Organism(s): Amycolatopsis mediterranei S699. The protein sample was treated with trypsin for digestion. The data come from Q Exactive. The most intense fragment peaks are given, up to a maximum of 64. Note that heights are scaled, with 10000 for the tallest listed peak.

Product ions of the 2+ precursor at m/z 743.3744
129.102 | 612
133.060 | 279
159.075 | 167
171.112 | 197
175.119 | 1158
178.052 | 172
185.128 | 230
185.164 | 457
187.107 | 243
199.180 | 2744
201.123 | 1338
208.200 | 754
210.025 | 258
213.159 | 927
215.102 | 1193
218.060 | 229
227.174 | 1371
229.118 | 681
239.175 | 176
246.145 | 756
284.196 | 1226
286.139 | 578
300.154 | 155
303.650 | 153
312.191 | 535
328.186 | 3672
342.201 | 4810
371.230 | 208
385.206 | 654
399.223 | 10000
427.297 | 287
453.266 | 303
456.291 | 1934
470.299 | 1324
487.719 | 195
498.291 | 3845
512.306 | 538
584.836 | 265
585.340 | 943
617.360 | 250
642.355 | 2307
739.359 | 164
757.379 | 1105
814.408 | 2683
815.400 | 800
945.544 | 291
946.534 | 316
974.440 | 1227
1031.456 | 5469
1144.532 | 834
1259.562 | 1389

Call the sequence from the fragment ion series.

The 2+ precursor ion, m/z 743.3744, has neutral mass 1484.734 Da.

Here is the y series, read from the C-terminus and starting from water plus a proton (19.018):
y1 175.119: +156.101 = R
y? 456.291: +281.172 = residues left unassigned
y? 585.340: +129.049 = E
y? 642.355: +57.015 = G
y? 757.379: +115.024 = tentatively D
y? 814.408: +57.029 = G
y? 974.440: +160.032 = C(+57.02)
y? 1031.456: +57.016 = G
y? 1144.532: +113.076 = L/I
y? 1259.562: +115.030 = D
Whole peptide (MH+) minus the last y ion: 226.18 = tentatively L/I + L/I

b-ion ladder, read starting at the N-terminus, from a single proton (1.007):
b2 227.174: +226.167 = tentatively L/I + L/I
b3 342.201: +115.027 = D
b5 512.306: +170.105 = tentatively A + V, or G + L/I, order unknown

Together the steps give (226.167 Da)DLGC(+57.02)G(115.024 Da)GE(281.172 Da)R, with each open stretch written as its mass. Mass does not tell L from I, so L stands for either.

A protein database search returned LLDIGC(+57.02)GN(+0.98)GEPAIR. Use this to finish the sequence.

LL weighs 226.168, for the gap of 226.167.
N(+0.98) weighs 115.027, for the gap of 115.024.
PAI weighs 281.174, for the gap of 281.172.
Total: 1484.729 Da calculated, 1484.734 Da from the precursor.

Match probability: 99%
Matched peaks: y1+ +R 175.12; y4+ +PAI 456.29; y5+ +E 585.34; y6+ +G 642.36; y7+ +N(+0.98) 757.38; y8+ +G 814.41; y9+ +C(+57.02) 974.44; y9++ 487.72; y10+ +G 1031.46; y11+ +I 1144.53; y12+ +D 1259.56; b2+ +LL 227.17; b3+ +D 342.20; b5+ +IG 512.31; a2+ 199.18; internal IG 171.11; internal AI 185.13; internal LD-CO 201.12; internal GC(+57.02) 218.06; internal LD 229.12; internal DIG 286.14; internal LDIG 399.22